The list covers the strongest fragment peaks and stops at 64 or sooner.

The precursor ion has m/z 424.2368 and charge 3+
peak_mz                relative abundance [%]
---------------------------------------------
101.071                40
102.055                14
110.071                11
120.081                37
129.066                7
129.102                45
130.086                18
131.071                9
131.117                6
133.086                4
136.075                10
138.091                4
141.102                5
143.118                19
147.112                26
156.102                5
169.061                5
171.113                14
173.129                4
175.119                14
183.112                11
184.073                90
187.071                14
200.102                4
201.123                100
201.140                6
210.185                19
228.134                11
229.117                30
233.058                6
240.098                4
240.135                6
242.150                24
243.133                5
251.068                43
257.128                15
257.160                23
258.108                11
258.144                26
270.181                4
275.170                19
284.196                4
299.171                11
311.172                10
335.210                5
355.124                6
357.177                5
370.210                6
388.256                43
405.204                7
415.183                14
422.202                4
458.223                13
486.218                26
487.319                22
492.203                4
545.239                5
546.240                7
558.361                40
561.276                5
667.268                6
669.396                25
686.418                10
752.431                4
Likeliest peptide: DLEGAVQAVLQK, probability 99%
Mods: none | Molecular formula: C55H95N15O19 | Calculated mass: 1269.6929 Da | Backbone bonds with an ion: 9 of 11 | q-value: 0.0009 | Protein match: DUF1421 domain-containing protein (D9Q98_000936, A0A9D4TZ79) | Location: 61-72 | Organism: Chlorella vulgaris | Neutral mass: 1269.689 Da | Order taken from the database: D1-L2, E3-G4
Annotation:
a(2)	201.123
y(1)-H2O	129.102
y(3)	388.256
imm Q	101.071
y(5)	558.361
b(2)	229.117
y(2)-NH3	258.144
b(5)	486.218
y(1)	147.112
y(6)-NH3	669.396
y(2)-H2O	257.160
y(4)	487.319
y(2)	275.170
y(1)-NH3	130.086
b(4)	415.183
imm E	102.055
a(5)	458.223
internal-AVQ	299.171
internal-EGA	258.108
internal-GAV	228.134
y(6)	686.418
internal-AVQA	370.210
internal-EGAV	357.177
internal-AVL	284.196
y(2)++	138.091
internal-EGA-H2O	240.098

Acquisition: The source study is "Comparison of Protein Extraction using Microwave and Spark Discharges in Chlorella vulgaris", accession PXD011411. Sampled organism(s): Chlorella vulgaris. Pellets bead-homogenised in TRIS/NaCl/TCEP buffer with CHAPS rinse; acetone precipitation, TCEP reduction, iodoacetamide alkylation, trypsin digestion, C18 stage-tip desalting; nano-LC reversed-phase C18 245 min gradient on Q Exactive, DDA Top10 HCD, label-free. Sample conditions: material: whole cells; treatment: spark discharge; extract: pellet; time: directly processed. Cleavage enzyme: trypsin. The measurements used Q Exactive as the mass spectrometer and HCD for fragmentation.